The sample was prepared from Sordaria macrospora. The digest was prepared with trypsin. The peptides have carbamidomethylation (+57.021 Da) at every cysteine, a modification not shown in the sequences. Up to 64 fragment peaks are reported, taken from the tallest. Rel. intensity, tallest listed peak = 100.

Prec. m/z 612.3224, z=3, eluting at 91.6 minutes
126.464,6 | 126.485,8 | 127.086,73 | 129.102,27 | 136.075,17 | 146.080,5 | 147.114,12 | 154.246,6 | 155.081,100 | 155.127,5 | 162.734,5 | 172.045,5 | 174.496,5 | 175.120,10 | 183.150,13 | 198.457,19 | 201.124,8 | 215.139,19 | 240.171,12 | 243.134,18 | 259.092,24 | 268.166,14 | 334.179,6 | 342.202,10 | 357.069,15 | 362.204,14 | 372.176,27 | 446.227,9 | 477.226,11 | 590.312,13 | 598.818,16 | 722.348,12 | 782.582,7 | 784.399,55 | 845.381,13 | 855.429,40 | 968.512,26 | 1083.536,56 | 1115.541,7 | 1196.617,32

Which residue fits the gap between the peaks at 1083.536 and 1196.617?
The gap amounts to 113.081; the matching residue is leucine or isoleucine (L/I) at residue mass 113.084.

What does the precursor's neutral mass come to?
1833.945 Da. Working: subtract the proton mass 1.00728 from the m/z, then multiply by 3.

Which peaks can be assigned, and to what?
147.114 → y1
362.204 → y3
477.226 → y4
590.312 → y5
784.399 → y7
855.429 → y8
968.512 → y9
1083.536 → y10
1196.617 → y11
598.818 → y11^2
155.081 → b2
268.166 → b3
129.102 → y1-18
127.086 → a2
240.171 → a3
215.139 → internal IE-28
243.134 → internal IE
259.092 → internal EE
342.202 → internal LLD
372.176 → internal IEE

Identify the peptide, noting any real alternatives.
GPIEELLDLAGHIDTNK
Match confidence: high
Could also be: nothing close

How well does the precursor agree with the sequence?
Theoretical m/z = 612.3230, thus error = -1.0 ppm.

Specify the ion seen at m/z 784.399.
m/z 784.399 = y7; the last 7 residues (GHIDTNK), charge 1+.

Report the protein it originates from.
non-specific serine/threonine protein kinase (SMACR_07553, A0A8S8ZUH0), residues 378 to 394.